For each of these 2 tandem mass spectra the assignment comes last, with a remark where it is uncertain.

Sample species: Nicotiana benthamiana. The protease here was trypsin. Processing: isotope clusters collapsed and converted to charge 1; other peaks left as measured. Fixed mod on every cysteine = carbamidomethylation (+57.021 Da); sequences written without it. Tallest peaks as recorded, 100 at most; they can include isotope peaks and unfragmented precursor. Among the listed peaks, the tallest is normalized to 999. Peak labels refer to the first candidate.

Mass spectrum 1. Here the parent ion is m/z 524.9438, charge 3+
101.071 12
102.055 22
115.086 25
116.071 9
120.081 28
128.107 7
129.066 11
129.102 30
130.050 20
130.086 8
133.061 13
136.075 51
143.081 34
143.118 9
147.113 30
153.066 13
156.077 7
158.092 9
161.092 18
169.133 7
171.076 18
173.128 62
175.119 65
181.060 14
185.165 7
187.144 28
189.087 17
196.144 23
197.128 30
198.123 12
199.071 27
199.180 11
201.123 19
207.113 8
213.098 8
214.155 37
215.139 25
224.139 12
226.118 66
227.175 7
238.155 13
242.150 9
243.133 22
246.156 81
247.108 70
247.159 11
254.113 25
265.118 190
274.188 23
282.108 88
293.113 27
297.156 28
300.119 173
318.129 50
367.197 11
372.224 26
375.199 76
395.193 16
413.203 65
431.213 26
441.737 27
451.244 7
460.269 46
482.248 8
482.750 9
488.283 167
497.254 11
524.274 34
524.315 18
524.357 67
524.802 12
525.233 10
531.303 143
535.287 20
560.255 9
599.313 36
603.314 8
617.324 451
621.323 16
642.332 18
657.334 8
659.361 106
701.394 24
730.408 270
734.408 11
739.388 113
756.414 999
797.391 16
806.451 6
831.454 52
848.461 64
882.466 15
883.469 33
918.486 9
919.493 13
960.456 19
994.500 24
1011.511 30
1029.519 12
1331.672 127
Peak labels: no assignments
Possible sequences: no reliable match

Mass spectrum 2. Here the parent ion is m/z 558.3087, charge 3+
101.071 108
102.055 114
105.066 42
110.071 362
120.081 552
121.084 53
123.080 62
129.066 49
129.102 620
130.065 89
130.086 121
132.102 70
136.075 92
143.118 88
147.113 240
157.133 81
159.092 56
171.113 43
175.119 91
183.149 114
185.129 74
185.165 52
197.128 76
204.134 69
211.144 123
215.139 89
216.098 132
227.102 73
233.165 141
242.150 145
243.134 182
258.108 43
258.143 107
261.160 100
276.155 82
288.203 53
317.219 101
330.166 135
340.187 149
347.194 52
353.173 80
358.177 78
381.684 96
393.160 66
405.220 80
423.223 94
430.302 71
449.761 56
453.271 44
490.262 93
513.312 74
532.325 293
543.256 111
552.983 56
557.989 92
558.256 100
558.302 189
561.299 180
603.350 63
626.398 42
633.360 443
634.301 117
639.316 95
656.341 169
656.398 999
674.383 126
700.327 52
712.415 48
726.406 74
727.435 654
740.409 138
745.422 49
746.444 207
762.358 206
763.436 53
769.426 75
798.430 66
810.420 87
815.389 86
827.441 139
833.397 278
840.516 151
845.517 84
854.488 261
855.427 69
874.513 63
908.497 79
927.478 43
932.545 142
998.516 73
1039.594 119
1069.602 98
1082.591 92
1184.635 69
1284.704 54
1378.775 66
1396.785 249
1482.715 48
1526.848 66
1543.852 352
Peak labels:
y1	147.11
y2	204.13
y3	317.22
y4	430.30
y6	656.40
y7	727.44
y8	840.52
b3	393.16
b6	634.30
b8	762.36
b9	833.40
y1-H2O	129.10
y1-NH3	130.09
b9-H2O	815.39
int LGA	242.15
int PEI	340.19
int PEIL	453.27
E immonium	102.06
F immonium	120.08
F immonium iso1	121.08
Possible sequences: {"[Carbamyl]-FAMLGAAGAIAPEILGK": "low, 60%", "anything else": "low, 40%"}